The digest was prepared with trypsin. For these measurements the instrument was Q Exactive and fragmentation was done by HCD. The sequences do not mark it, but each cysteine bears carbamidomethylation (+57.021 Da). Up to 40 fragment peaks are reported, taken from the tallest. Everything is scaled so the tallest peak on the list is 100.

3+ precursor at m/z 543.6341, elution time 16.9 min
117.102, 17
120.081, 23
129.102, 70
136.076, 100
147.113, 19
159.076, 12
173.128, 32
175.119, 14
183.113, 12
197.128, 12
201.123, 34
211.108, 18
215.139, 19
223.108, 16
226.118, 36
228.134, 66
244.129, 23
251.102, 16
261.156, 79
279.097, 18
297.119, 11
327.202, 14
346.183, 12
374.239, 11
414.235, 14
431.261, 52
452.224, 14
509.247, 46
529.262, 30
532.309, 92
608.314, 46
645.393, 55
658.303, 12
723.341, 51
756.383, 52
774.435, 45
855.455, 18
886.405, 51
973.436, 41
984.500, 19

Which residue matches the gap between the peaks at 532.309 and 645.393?
The observed gap, 113.084, agrees with the residue mass of leucine or isoleucine (L/I), 113.084.

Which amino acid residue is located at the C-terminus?
Lysine (K)

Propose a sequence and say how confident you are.
* VQVKGDEVEITGINK 0.99

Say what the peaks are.
147.113 [y1] | 261.156 [y2] | 374.239 [y3] | 431.261 [y4] | 532.309 [y5] | 645.393 [y6] | 774.435 [y7] | 228.134 [b2] | 327.202 [b3] | 756.383 [b7] | 855.455 [b8] | 984.500 [b9] | 129.102 [y1-H2O] | 244.129 [y2-NH3] | 414.235 [y4-NH3] | 211.108 [b2-NH3] | 159.076 [int. TG] | 197.128 [int. IT-H2O] | 215.139 [int. IT]

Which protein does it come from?
Large ribosomal subunit protein uL6 (rpl6, O26127, Methanothermobacter thermautotrophicus), residues 129 to 143.

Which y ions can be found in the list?
y1, y2, y3, y4, y5, y6 and y7.

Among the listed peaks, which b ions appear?
b2, b3, b7, b8 and b9.